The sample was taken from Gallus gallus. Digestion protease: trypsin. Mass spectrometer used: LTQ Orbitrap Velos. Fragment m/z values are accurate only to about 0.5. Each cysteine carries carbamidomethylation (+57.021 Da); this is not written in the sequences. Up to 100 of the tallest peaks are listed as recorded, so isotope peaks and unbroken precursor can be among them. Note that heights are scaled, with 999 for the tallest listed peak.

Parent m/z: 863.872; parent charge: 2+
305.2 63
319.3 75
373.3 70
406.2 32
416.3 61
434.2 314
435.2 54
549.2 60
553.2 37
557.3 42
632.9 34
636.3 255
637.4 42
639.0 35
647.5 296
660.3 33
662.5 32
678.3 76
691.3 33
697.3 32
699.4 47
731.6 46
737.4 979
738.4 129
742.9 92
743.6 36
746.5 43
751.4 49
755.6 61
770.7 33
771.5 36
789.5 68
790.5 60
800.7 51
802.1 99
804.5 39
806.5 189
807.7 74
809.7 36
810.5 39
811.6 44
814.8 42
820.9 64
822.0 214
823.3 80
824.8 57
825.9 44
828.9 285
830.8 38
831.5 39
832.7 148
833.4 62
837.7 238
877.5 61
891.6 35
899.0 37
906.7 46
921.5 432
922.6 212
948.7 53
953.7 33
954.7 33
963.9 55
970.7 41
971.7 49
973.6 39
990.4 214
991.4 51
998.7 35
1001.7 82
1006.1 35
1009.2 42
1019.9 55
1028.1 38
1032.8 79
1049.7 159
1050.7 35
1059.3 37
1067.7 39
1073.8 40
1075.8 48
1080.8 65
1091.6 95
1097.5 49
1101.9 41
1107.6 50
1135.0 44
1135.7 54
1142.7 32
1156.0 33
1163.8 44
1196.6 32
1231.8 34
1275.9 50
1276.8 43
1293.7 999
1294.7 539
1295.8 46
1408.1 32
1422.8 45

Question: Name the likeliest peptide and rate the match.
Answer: CSGEPFQAITSDDSGR (prob. 0.99)

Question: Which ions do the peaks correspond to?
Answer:
- y12, 1293.7
- y7, 737.4
- y12 iso1, 1294.7
- y9, 921.5
- b4 or y4, 434.2
- y12²⁺, 647.5
- y6, 636.3
- b9, 990.4
- y9 iso1, 922.6
- b7, 806.5
- y10, 1049.7
- y7 iso1, 738.4
- b10, 1091.6
- b6, 678.3
- y3, 319.3
- b7 iso1, 807.7
- b3, 305.2
- b8, 877.5
- y5, 549.2
- b9 iso1, 991.4
- y13, 1422.8
- y6 iso1, 637.4
- b9-NH3, 973.6
- y10 iso1, 1050.7
- b6-H2O, 660.3
- a4, 406.2
- y11, 1196.6

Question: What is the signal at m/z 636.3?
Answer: Assignment for m/z 636.3: y6, i.e. the last 6 residues (SDDSGR), charge 1+.